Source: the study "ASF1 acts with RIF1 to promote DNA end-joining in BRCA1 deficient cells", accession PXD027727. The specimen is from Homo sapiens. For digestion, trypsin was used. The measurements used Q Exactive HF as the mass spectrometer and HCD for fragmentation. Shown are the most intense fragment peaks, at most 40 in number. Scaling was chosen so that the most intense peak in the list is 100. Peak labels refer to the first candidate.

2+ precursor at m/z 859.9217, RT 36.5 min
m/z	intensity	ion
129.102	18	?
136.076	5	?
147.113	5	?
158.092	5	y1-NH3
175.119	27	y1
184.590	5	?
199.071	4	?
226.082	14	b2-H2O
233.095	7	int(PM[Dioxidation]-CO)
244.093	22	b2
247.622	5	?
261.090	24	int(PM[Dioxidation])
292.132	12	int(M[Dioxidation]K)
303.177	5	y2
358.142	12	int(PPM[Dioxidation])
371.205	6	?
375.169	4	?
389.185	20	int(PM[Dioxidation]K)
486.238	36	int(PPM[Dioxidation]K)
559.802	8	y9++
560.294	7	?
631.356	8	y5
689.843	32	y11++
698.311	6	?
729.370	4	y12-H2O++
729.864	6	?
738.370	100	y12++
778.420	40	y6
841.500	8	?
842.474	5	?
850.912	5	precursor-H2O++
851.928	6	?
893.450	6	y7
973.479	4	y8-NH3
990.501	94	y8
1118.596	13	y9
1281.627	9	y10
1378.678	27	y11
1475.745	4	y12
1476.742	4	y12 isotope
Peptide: ENPPM[Dioxidation]KPDFSQLQR 90%
Formula: C73H115N21O25S | Explained intensity: 86% | Organism: Homo sapiens